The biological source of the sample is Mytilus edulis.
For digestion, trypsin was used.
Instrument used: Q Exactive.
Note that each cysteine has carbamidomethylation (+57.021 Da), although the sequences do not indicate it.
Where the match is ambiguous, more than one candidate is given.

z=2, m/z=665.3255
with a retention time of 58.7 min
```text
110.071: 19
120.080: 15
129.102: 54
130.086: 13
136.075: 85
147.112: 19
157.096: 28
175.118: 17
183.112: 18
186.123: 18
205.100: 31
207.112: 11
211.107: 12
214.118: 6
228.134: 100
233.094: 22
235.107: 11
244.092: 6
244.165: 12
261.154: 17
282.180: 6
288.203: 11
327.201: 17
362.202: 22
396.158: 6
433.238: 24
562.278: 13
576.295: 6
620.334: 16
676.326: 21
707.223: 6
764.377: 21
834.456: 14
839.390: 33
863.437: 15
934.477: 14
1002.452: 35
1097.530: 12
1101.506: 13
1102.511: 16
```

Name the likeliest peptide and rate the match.
TMYAVSTSNLDK
ID confidence: 0.90

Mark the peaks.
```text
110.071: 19 n/a
120.080: 15 n/a
129.102: 54 y1-H2O+
130.086: 13 y1-NH3+
136.075: 85 imm(Y)
147.112: 19 y1+
157.096: 28 n/a
175.118: 17 n/a
183.112: 18 n/a
186.123: 18 n/a
205.100: 31 a2+
207.112: 11 n/a
211.107: 12 n/a
214.118: 6 n/a
228.134: 100 n/a
233.094: 22 b2+
235.107: 11 n/a
244.092: 6 n/a
244.165: 12 n/a
261.154: 17 n/a
282.180: 6 n/a
288.203: 11 n/a
327.201: 17 n/a
362.202: 22 n/a
396.158: 6 b3+
433.238: 24 n/a
562.278: 13 n/a
576.295: 6 y5+
620.334: 16 n/a
676.326: 21 n/a
707.223: 6 n/a
764.377: 21 y7+
834.456: 14 n/a
839.390: 33 n/a
863.437: 15 y8+
934.477: 14 y9+
1002.452: 35 n/a
1097.530: 12 y10+
1101.506: 13 n/a
1102.511: 16 n/a
```
Likely interfering peptide: INVYYNEATGGK (2+, m/z 664.83): b2+ = 228.134, y3+ = 261.154, b3+ = 327.201, y4+ = 362.202, y5+ = 433.238, y6+ = 562.278, y7+ = 676.326, y9+ = 1002.452, y10+ = 1101.506